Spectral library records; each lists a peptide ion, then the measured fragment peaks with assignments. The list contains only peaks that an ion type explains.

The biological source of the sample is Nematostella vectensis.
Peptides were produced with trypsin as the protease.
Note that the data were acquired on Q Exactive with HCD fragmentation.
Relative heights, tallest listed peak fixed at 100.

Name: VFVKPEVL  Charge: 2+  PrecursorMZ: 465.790
70.066 15 [P immonium]
72.082 92 [V immonium]
84.045 2 [E-H2O immonium]
84.082 11 [K-NH3 immonium]
86.097 100 [L/I immonium]
101.108 1 [K immonium]
102.056 5 [E immonium]
120.081 84 [F immonium]
132.102 29 [y1]
199.108 1 [internal PE-CO]
201.125 4 [internal EV-CO]
213.161 1 [y2-H2O]
219.150 47 [a2]
226.156 3 [internal KP]
227.103 16 [internal PE]
228.171 4 [internal VK]
229.119 2 [internal EV]
231.171 6 [y2]
247.145 21 [b2]
326.173 17 [internal PEV]
346.213 2 [b3]
350.707 1 [b6²⁺]
355.201 2 [internal KPE]
360.216 1 [y3]
439.254 2 [y4-H2O]
454.269 8 [internal VKPE]
457.268 32 [y4]
567.349 1 [y5-H2O]
585.364 10 [y5]
672.407 2 [a6]
684.432 11 [y6]
700.405 12 [b6]
799.468 2 [b7]
831.495 4 [y7]
ID confidence: almost certain

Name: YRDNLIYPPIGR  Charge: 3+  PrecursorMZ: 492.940
136.076 100 [Y immonium]
175.120 10 [y1]
221.643 5 [y4²⁺]
270.169 23 [y5²⁺]
303.146 2 [b2-NH3]
345.222 3 [y3]
442.279 30 [y4]
522.305 3 [y5-NH3]
539.332 47 [y5]
549.242 10 [b4]
634.333 16 [a5]
662.326 32 [b5]
702.395 22 [y6]
747.421 10 [a6]
757.405 3 [b6-H2O]
775.411 22 [b6]
910.474 4 [a7]
938.471 5 [b7]
ID confidence: almost certain

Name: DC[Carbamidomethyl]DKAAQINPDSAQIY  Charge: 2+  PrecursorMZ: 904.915
133.043 26 [C(cam) immonium]
136.076 27 [Y immonium]
182.082 41 [y1]
271.141 9 [internal AAQ]
276.066 27 [b2]
282.110 24 [internal PDS-H2O]
287.136 14 [internal SAQ]
295.166 56 [y2]
300.122 25 [internal PDS]
313.189 9 [internal AQI]
327.132 9 [internal NPD]
371.157 14 [internal PDSA]
391.093 9 [b3]
405.215 9 [y3-H2O]
499.214 100 [internal PDSAQ]
519.190 12 [b4]
590.228 31 [b5]
649.775 9 [b12-NH3²⁺]
658.292 10 [b12²⁺]
661.263 59 [b6]
776.343 11 [y7-NH3]
789.324 32 [b7]
793.381 41 [y7]
902.410 72 [b8]
907.417 12 [y8]
999.424 16 [b9-NH3]
1016.445 97 [b9]
1497.616 8 [b14-NH3]
1514.674 43 [b14]
ID confidence: almost certain